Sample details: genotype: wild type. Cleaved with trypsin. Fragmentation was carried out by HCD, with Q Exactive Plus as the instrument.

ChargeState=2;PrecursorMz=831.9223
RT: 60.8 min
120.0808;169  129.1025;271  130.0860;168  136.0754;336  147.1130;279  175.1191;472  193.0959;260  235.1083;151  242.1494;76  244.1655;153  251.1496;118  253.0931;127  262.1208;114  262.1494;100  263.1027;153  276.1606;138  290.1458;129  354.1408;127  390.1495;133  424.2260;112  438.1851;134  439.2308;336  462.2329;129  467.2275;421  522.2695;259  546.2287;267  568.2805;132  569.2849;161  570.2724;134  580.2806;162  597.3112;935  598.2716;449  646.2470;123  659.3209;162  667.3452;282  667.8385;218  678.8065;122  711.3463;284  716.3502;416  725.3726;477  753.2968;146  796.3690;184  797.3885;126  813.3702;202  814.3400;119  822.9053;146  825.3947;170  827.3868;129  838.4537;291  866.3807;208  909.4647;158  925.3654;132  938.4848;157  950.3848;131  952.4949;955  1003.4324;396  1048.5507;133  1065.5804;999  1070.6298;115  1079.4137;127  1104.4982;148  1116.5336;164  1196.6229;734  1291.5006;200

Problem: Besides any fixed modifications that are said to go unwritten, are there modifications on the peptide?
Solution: Yes, this peptide carries deamidation on N3.

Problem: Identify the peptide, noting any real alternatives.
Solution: LTN(deam)HMINLQPSHTR (0.95)

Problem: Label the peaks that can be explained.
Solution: [(175.1191, "y1"), (597.3112, "y5"), (725.3726, "y6"), (838.4537, "y7"), (952.4949, "y8"), (1065.5804, "y9"), (1196.6229, "y10"), (667.3452, "y11²⁺"), (467.2275, "b4"), (598.2716, "b5"), (711.3463, "b6"), (825.3947, "b7"), (938.4848, "b8"), (580.2806, "y5-NH3"), (1048.5507, "y9-NH3"), (716.3502, "y12-NH3²⁺"), (439.2308, "a4"), (570.2724, "a5"), (242.1494, "internal LQ"), (253.0931, "internal N(deam)H"), (354.1408, "internal TN(deam)H")]